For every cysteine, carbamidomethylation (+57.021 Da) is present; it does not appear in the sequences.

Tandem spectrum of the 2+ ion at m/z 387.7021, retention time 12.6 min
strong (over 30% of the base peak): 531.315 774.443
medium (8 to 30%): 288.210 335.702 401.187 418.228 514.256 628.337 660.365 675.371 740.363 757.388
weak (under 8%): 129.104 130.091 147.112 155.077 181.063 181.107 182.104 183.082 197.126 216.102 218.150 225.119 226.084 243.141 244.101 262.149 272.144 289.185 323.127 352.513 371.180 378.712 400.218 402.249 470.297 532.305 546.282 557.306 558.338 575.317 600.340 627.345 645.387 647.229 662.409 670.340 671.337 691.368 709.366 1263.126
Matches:
  NELEAAK (confident)
PTMs: none | Formula: C32H55N9O13 | Theoretical neutral mass: 773.3919 Da | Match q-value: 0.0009 | Observed mass: 773.390 Da
Peaks accounted for: 147.112 [y1]; 218.150 [y2]; 289.185 [y3]; 418.228 [y4]; 531.315 [y5]; 660.365 [y6]; 400.218 [y4-H2O]; 226.084 [b2-H2O]

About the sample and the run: The peptides come from proteins digested with trypsin.